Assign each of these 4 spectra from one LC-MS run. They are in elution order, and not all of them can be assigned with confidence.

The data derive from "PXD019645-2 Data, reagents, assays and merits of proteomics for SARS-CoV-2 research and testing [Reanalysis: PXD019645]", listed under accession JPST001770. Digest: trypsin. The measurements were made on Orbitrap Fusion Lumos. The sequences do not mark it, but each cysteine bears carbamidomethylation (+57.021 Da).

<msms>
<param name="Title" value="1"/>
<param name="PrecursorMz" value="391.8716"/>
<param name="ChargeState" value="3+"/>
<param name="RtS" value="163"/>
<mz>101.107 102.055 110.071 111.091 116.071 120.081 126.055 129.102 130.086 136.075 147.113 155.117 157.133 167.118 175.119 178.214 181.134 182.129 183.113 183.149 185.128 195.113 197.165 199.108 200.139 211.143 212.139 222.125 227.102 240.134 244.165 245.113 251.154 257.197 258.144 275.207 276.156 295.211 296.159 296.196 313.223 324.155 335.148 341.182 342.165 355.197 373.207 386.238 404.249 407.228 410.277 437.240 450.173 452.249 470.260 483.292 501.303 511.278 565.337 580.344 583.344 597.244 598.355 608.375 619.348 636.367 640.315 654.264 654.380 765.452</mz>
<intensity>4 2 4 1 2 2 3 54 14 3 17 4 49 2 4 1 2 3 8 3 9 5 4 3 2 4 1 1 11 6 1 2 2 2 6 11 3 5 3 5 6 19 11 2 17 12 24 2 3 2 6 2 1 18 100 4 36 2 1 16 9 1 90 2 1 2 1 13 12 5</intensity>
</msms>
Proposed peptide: no reliable match

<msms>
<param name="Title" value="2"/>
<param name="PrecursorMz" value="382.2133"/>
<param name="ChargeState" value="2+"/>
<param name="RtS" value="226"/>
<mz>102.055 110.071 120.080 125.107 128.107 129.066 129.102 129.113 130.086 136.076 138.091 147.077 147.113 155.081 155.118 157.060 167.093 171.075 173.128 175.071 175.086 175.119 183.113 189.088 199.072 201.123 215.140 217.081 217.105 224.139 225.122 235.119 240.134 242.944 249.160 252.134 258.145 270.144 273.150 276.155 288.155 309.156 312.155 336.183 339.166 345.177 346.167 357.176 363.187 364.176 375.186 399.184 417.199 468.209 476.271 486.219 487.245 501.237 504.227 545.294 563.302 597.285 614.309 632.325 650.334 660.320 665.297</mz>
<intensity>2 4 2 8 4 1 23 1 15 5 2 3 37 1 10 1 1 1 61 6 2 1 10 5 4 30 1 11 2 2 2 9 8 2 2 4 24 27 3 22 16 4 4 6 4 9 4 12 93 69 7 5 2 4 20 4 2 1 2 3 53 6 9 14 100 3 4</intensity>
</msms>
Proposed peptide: LSSLSEK
Confidence in the match: weak, 40%
Other possibilities: ISSLSEK [weak, 40%]; LSSISEK [very weak, 15%]
I/L variants: identical fragment masses.
Fragment matches, assuming the first: 650.334 -> y6, 363.187 -> y3, 173.128 -> a2, 563.302 -> y5, 147.113 -> y1, 201.123 -> b2, 270.144 -> b3-18, 258.145 -> y2-18, 129.102 -> y1-18, 276.155 -> y2, 476.271 -> y4, 288.155 -> b3, 130.086 -> y1-17, 632.325 -> y6-18, 217.081 -> internal SE, 183.113 -> b2-18, 345.177 -> y3-18, 375.186 -> internal SSLS, 175.071 -> internal SS, 189.088 -> internal SE-28, 199.072 -> internal SE-18, 545.294 -> y5-18, 273.150 -> y5-18^2+, 147.077 -> internal SS-28, 102.055 -> imm(E), 417.199 -> internal SLSE, 157.060 -> internal SS-18

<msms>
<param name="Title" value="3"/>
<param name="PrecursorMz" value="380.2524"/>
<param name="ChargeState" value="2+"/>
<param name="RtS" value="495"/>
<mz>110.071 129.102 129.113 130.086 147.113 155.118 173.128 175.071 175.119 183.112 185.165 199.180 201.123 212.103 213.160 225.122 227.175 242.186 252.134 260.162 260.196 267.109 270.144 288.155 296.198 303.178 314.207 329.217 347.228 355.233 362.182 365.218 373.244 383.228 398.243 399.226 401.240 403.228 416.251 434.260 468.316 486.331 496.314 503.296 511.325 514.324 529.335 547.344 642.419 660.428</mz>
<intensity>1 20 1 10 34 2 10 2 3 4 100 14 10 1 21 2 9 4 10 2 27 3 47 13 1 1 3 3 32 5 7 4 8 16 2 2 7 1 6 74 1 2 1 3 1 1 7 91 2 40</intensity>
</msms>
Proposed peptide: VLISSLK
Confidence in the match: weak, 50%
Other possibilities: VILSSLK [weak, 50%]
I/L variants: identical fragment masses.
Fragment matches, assuming the first: 185.165 -> a2, 547.344 -> y5, 434.260 -> y4, 270.144 -> internal ISS-18, 660.428 -> y6, 147.113 -> y1, 347.228 -> y3, 260.196 -> y2, 213.160 -> b2, 129.102 -> y1-18, 199.180 -> internal LI-28, 288.155 -> internal ISS, 173.128 -> internal IS-28, 130.086 -> y1-17, 201.123 -> internal IS, 227.175 -> internal LI, 529.335 -> y5-18, 401.240 -> internal LISS, 416.251 -> y4-18, 242.186 -> y2-18, 183.112 -> internal IS-18, 314.207 -> internal LIS, 329.217 -> y3-18, 175.071 -> internal SS, 642.419 -> y6-18, 296.198 -> internal LIS-18

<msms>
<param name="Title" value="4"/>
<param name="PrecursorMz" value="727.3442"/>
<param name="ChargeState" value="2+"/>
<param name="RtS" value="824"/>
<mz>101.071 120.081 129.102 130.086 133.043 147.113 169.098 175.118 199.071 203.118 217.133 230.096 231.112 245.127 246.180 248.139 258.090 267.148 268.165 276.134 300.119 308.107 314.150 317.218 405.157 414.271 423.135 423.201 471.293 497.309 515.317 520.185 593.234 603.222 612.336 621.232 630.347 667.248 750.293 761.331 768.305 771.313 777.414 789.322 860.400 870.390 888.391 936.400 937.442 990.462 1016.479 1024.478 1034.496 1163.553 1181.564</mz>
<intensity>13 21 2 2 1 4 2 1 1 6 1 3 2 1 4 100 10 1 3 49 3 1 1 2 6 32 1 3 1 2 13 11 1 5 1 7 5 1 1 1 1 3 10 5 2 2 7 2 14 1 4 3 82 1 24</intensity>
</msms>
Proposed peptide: unidentified